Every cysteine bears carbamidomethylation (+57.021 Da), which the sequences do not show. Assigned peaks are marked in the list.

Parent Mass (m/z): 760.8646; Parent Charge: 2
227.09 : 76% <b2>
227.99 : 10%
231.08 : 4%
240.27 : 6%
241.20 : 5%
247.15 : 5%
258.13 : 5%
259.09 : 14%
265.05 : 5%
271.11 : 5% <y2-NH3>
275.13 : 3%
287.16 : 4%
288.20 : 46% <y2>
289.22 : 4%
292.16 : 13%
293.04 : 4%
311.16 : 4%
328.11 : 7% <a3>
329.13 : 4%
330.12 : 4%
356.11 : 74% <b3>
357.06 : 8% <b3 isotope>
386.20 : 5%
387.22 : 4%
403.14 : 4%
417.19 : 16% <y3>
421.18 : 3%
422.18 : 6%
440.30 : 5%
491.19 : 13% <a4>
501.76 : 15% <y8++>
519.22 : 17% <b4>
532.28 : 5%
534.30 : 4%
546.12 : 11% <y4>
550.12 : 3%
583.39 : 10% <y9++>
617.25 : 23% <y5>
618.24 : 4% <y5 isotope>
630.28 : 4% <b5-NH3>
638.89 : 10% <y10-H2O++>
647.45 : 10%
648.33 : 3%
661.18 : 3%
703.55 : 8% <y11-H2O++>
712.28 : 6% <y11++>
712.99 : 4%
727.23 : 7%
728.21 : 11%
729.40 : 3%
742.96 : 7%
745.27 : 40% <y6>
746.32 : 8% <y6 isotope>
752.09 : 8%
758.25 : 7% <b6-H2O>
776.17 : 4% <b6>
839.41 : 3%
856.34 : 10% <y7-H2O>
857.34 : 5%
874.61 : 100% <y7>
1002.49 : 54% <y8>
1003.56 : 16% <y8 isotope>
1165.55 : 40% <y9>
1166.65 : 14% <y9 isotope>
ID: PEEYKEQAEELR
Match confidence: confident
Could also be: nothing close
Chemical formula: C65H101N17O25 | Calculated mass: 1519.7155 Da | Explained intensity: 76% | Bond coverage: 10 of 11 | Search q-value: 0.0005 | Protein match: Elongation factor G (fusA, P80868) | Residues whose order the peaks leave open: L11-R12

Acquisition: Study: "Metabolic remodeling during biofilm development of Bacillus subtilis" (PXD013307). The sample is from Bacillus subtilis subsp. subtilis NCIB 3610 = ATCC 6051 = DSM 10. Conditions of this sample: strain: NCIB 3610; material: pellicle biofilm cells; time: 32 h. The digestion used trypsin. Fragmented using HCD. Fragment masses are of low resolution, good to about 0.5 m/z.